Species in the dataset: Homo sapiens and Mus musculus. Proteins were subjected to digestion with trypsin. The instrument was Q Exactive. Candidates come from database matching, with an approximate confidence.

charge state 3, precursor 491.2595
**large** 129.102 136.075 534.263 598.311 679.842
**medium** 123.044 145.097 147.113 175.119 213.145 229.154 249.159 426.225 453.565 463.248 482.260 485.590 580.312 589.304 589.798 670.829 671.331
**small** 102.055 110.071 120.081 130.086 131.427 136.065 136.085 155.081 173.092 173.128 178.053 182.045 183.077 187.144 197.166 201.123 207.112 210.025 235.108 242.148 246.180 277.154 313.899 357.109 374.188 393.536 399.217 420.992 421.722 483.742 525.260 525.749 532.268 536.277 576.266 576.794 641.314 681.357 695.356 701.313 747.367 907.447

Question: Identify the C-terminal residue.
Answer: Arginine, symbol R.

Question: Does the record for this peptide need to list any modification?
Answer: No, there is none to report.

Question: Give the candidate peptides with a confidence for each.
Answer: IYKTDRDKYNR (99%)

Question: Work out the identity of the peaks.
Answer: 598.311 (y9^2+) | 679.842 (y10^2+) | 136.075 (Imm-Y) | 534.263 (y8^2+) | 249.159 (a2) | 671.331 (y10-17^2+) | 175.119 (y1) | 453.565 (y10^3+) | 589.304 (y9-18^2+) | 426.225 (y6^2+) | 580.312 (y4) | 589.798 (y9-17^2+) | 485.590 (prec-17^3+) | 670.829 (y10-18^2+) | 525.260 (y8-18^2+) | 483.742 (y7^2+) | 277.154 (b2) | 695.356 (y5) | 525.749 (y8-17^2+)